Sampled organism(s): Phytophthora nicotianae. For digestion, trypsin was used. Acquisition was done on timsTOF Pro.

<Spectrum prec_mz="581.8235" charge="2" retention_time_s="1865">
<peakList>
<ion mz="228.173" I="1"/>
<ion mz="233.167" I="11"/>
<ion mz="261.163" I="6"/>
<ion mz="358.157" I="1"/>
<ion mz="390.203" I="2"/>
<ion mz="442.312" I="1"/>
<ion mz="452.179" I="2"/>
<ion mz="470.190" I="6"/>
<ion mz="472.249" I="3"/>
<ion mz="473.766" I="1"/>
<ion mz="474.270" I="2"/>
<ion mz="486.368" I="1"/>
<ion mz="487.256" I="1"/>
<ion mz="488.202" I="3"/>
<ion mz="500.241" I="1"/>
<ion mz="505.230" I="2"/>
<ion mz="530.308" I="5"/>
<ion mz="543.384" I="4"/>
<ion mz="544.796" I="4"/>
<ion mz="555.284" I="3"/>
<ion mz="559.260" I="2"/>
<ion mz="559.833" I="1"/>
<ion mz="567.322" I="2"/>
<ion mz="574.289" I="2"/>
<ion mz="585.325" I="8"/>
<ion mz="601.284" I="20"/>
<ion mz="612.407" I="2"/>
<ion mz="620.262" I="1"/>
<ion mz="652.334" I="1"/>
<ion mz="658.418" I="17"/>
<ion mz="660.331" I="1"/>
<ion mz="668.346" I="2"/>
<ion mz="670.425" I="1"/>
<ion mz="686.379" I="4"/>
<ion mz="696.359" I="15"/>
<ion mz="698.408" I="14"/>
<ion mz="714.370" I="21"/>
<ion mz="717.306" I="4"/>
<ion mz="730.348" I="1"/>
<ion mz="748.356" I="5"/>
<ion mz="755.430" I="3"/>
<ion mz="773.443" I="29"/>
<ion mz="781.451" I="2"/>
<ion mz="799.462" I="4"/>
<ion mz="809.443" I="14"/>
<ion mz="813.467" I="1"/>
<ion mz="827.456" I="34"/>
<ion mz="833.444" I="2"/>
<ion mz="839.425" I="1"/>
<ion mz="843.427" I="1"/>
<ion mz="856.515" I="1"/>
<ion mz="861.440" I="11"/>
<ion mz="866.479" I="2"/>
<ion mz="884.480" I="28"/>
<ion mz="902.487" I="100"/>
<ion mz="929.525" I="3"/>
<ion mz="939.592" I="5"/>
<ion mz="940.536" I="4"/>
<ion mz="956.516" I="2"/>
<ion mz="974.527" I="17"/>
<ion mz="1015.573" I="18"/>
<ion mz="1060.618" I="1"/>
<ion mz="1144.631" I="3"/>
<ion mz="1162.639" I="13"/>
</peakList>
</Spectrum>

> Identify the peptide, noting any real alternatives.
{"FIEDDKILLG": "99%"}

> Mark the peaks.
233.167: a2
261.163: b2
390.203: b3
488.202: int EDDK
505.230: b4
543.384: y5
620.262: b5
658.418: y6
730.348: b6-H2O
748.356: b6
755.430: y7-H2O
773.443: y7
833.444: a7
843.427: b7-H2O
861.440: b7
884.480: y8-H2O
902.487: y8
956.516: b8-H2O
974.527: b8
1015.573: y9
1162.639: p

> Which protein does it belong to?
Cytochrome b-c1 complex subunit Rieske, mitochondrial (AM587_10011233, W2M1B7), residues 206 to 215; number of other genes with the same peptide: 1.